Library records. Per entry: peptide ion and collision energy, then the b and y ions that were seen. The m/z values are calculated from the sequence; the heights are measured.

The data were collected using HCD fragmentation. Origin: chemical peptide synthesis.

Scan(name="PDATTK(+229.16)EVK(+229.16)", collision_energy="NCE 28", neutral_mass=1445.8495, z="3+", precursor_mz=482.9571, peakList={213.09: (380, "b2"), 284.12: (250, "b3"), 376.28: (440, "y1"), 385.17: (100, "b4"), 422.24: (280, "b6^2"), 475.34: (250, "y2"), 481.33: (390, "y4^2"), 486.76: (270, "b7^2"), 531.85: (649, "y5^2"), 536.30: (130, "b8^2"), 582.37: (639, "y6^2"), 604.39: (380, "y3"), 617.89: (999, "y7^2"), 675.41: (879, "y8^2")})

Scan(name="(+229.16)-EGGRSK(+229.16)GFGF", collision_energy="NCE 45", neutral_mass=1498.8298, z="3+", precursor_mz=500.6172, peakList={166.09: (999, "y1"), 223.11: (719, "y2"), 315.18: (330, "b4^2"), 358.70: (50, "b5^2"), 359.21: (519, "b1"), 370.18: (40, "y3"), 416.23: (310, "b2"), 436.25: (50, "y6^2"), 473.26: (450, "b3"), 542.81: (70, "y8^2"), 571.32: (380, "y9^2"), 629.36: (70, "b4"), 716.39: (370, "b5"), 784.46: (80, "y5"), 871.49: (150, "y6")})

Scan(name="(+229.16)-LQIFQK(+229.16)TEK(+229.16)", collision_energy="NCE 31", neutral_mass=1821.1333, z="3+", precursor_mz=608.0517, peakList={343.25: (569, "b1"), 376.28: (310, "y1"), 471.31: (360, "b2"), 482.32: (260, "y4^2"), 505.32: (120, "y2"), 546.34: (190, "y5^2"), 584.40: (230, "b3"), 606.37: (220, "y3"), 619.88: (589, "y6^2"), 659.42: (110, "b7^2"), 676.42: (370, "y7^2"), 723.94: (290, "b8^2"), 731.47: (130, "b4"), 740.45: (999, "y8^2"), 859.52: (90, "b5"), 1091.68: (70, "y5")})

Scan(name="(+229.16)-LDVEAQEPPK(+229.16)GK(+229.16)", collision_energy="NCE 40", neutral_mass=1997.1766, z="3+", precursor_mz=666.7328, peakList={343.25: (190, "b1"), 376.28: (100, "y1"), 395.78: (20, "y3^2"), 433.30: (230, "y2"), 444.31: (270, "y4^2"), 458.28: (749, "b2"), 492.83: (999, "y5^2"), 557.35: (300, "b3"), 621.38: (20, "y7^2"), 656.90: (60, "y8^2"), 686.39: (669, "b4"), 721.42: (30, "y9^2"), 757.43: (370, "b5"), 770.96: (40, "y10^2"), 783.45: (20, "b10^2"), 790.56: (80, "y3"), 811.96: (10, "b11^2"), 885.49: (400, "b6"), 887.61: (280, "y4"), 984.66: (430, "y5"), 1014.53: (360, "b7"), 1111.58: (30, "b8"), 1113.70: (40, "y6"), 1241.76: (10, "y7"), 1312.80: (30, "y8"), 1441.84: (10, "y9")})

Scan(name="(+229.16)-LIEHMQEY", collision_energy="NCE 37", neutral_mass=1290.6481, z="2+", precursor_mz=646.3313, peakList={182.08: (100, "y1"), 343.25: (140, "b1"), 361.72: (589, "b4^2"), 427.24: (70, "b5^2"), 456.34: (160, "b2"), 491.27: (100, "b6^2"), 555.79: (30, "b7^2"), 585.38: (999, "b3"), 722.44: (430, "b4"), 853.48: (90, "b5")})

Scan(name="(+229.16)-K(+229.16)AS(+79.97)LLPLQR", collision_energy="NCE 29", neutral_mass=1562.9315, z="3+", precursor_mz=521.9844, peakList={175.12: (370, "y1"), 294.22: (120, "b1^2"), 329.74: (160, "b2^2"), 413.24: (110, "b3^2"), 513.31: (709, "y4"), 526.32: (999, "b5^2"), 626.40: (130, "y5"), 631.39: (170, "b7^2"), 695.42: (190, "b8^2"), 739.48: (270, "y6")})

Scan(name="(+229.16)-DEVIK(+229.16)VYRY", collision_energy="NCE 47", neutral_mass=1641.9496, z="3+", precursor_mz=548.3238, peakList={182.08: (60, "y1"), 338.18: (170, "y2"), 345.20: (380, "b1"), 474.24: (999, "b2"), 501.25: (50, "y3"), 522.33: (589, "b5^2"), 571.86: (90, "b6^2"), 573.31: (859, "b3"), 600.31: (100, "y4"), 686.39: (370, "b4"), 957.57: (70, "y5")})

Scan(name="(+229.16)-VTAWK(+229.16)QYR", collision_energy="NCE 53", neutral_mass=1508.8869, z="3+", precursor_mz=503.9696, peakList={175.12: (999, "y1"), 329.24: (679, "b1"), 338.18: (190, "y2"), 430.29: (709, "b2"), 466.24: (110, "y3"), 501.32: (519, "b3"), 505.29: (30, "y5^2"), 522.83: (60, "b5^2"), 687.40: (80, "b4"), 823.50: (20, "y4")})

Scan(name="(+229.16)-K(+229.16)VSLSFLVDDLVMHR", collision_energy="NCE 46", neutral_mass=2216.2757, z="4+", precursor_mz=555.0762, peakList={156.59: (10, "y2^2"), 175.12: (290, "y1"), 222.11: (10, "y3^2"), 271.65: (10, "y4^2"), 294.22: (30, "b1^2"), 312.18: (110, "y2"), 328.19: (20, "y5^2"), 343.75: (50, "b2^2"), 387.27: (270, "b3^2"), 443.22: (270, "y3"), 443.81: (310, "b4^2"), 487.33: (999, "b5^2"), 542.29: (180, "y4"), 560.86: (380, "b6^2"), 587.43: (20, "b1"), 617.40: (110, "b7^2"), 655.37: (80, "y5"), 666.94: (10, "b8^2"), 686.50: (10, "b2"), 724.45: (20, "b9^2"), 770.40: (50, "y6"), 773.53: (10, "b3"), 781.96: (30, "b10^2"), 885.42: (60, "y7"), 886.61: (10, "b4"), 973.64: (40, "b5"), 984.49: (20, "y8"), 1120.71: (10, "b6")})

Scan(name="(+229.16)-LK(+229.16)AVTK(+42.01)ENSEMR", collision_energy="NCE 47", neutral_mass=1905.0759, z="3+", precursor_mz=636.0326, peakList={175.12: (999, "y1"), 306.16: (669, "y2"), 343.25: (300, "b1"), 350.76: (280, "b2^2"), 386.28: (310, "b3^2"), 435.20: (40, "y3"), 435.81: (180, "b4^2"), 486.34: (160, "b5^2"), 522.23: (70, "y4"), 571.39: (90, "b6^2"), 635.91: (70, "b7^2"), 636.28: (140, "y5"), 692.93: (40, "b8^2"), 700.51: (60, "b2"), 765.32: (50, "y6"), 771.55: (70, "b3"), 870.62: (40, "b4"), 935.43: (30, "y7"), 971.67: (30, "b5"), 1036.47: (60, "y8"), 1206.58: (50, "y10")})

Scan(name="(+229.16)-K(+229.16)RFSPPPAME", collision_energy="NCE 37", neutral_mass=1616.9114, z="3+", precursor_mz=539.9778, peakList={148.06: (440, "y1"), 279.10: (240, "y2"), 294.22: (20, "b1^2"), 372.27: (40, "b2^2"), 445.80: (40, "b3^2"), 489.32: (100, "b4^2"), 537.84: (80, "b5^2"), 544.24: (40, "y5"), 586.37: (599, "b6^2"), 634.90: (679, "b7^2"), 670.42: (999, "b8^2"), 735.94: (80, "b9^2"), 977.63: (20, "b4")})

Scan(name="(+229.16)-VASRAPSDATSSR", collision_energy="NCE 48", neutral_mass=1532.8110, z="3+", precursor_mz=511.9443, peakList={175.12: (999, "y1"), 262.15: (120, "y2"), 322.21: (220, "b4^2"), 329.24: (589, "b1"), 349.18: (100, "y3"), 357.73: (30, "b5^2"), 400.28: (569, "b2"), 410.69: (20, "y8^2"), 449.77: (40, "b7^2"), 450.23: (120, "y4"), 487.31: (330, "b3"), 507.28: (669, "b8^2"), 521.27: (759, "y5"), 542.80: (40, "b9^2"), 603.30: (20, "y12^2"), 636.29: (150, "y6"), 723.33: (280, "y7"), 820.38: (320, "y8"), 891.42: (130, "y9"), 1013.56: (40, "b8")})